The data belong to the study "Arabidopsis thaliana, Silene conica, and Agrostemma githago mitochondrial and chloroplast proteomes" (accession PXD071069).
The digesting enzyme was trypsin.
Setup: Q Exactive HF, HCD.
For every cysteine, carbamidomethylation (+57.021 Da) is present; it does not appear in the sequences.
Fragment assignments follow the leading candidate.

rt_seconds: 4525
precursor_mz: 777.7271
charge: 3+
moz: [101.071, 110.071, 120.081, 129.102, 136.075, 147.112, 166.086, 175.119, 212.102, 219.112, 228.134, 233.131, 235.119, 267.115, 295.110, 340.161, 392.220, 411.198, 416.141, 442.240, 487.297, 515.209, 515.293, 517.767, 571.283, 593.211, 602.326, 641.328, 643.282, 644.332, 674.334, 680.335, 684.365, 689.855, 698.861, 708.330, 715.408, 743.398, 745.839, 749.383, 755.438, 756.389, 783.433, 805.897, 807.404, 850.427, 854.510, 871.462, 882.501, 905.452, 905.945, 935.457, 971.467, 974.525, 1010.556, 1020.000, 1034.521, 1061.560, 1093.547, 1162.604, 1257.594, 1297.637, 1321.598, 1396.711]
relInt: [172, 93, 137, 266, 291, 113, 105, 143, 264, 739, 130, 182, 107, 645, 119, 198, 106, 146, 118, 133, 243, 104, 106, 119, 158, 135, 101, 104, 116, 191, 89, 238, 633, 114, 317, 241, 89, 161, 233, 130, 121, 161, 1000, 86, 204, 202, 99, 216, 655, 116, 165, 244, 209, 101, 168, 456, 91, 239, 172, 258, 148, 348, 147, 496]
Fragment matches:
147.112 y1 +K
708.330 y5
807.404 y6 +V
935.457 y7 +Q
1034.521 y8 +V
517.767 y8 2+
1321.598 y11 +GDD
442.240 b4
571.283 b5 +E
684.365 b6 +I
783.433 b7 +V
392.220 b7 2+
882.501 b8 +V
1010.556 b9 +Q
1297.637 b12 +GDD
1396.711 b13 +V
698.861 b13 2+
129.102 y1-H2O
515.293 y4-CH4SO
644.332 y5-CH4SO
743.398 y6-CH4SO
871.462 y7-CH4SO
689.855 b13-H2O 2+
755.438 a7
854.510 a8
756.389 precursor-CH4SO 3+
416.141 int(QGDD)
101.071 immonium Q
Putative peptide: GRLDEIVVQGDDVQVEEM(ox)RK
P(correct): 99%
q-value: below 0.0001
Precursor neutral mass: 2330.159 Da
Residues the ladder does not order: G1-D4, G10-D12, E16-R19
Further peaks fit a co-eluting peptide: YMPNQAMTPHTSGTTIDAQLR, 3+, precursor 778.37. Ions: y1 175.119, b2 295.110, y4 487.297, y5 602.326, y6 715.408, y9 974.525, y10 1061.560, y11 1162.604